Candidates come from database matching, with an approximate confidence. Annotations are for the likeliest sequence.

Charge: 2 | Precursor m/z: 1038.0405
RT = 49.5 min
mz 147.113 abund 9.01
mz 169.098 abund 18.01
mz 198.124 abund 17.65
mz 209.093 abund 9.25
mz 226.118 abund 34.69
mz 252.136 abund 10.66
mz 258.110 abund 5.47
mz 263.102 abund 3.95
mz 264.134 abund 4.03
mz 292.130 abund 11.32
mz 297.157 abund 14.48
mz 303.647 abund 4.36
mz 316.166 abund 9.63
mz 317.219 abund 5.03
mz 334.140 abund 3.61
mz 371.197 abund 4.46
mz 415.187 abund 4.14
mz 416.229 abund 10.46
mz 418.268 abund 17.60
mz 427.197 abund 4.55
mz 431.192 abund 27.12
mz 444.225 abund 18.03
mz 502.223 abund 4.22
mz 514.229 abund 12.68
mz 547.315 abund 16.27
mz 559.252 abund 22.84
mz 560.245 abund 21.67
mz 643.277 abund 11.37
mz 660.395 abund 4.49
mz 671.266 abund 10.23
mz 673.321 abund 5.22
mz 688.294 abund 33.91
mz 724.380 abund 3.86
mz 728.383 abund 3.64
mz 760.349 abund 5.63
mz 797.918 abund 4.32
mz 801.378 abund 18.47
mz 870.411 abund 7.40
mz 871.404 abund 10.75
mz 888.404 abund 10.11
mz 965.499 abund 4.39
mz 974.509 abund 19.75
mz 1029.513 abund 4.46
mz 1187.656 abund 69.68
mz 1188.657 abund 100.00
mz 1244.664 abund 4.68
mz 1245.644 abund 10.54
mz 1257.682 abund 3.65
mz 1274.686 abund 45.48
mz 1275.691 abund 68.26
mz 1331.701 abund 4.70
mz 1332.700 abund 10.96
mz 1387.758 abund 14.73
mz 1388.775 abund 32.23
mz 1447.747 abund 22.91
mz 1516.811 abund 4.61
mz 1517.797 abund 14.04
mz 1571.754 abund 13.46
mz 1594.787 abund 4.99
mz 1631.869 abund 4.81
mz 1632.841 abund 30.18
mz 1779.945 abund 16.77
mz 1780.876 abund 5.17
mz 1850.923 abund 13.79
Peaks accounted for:
147.11 → y1
317.22 → y3
418.27 → y4
547.32 → y5
660.40 → y6
1187.66 → y11
1274.69 → y12
1387.76 → y13
1516.81 → y14
226.12 → b2
297.16 → b3
444.23 → b4
559.25 → b5
688.29 → b6
801.38 → b7
888.40 → b8
965.50 → y18-NH3²⁺
198.12 → a2
416.23 → a4
1029.51 → p-NH3²⁺
316.17 → int PAF
334.14 → int AFD
431.19 → int PAFD
673.32 → int PAFDEL
1188.66 → y11 isotope
1275.69 → y12 isotope
Candidate peptides:
1) (+57.02)-APAFDELSPSTELLETGIK (0.65)
Observed mass: 2074.066 Da

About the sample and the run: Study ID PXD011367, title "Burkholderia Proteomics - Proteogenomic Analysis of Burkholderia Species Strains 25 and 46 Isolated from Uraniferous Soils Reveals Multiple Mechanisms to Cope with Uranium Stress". Derived from Burkholderia sp. H5.7(2011). The sample: strain: SRS-46; genome: SAMN08567954; material: cells; treatment: untreated (no uranium); dose: 0 µM uranium; time: 1 day; medium: 4 M medium with 0.04% yeast extract. The proteins were cleaved with trypsin. The peptides were measured on Q Exactive.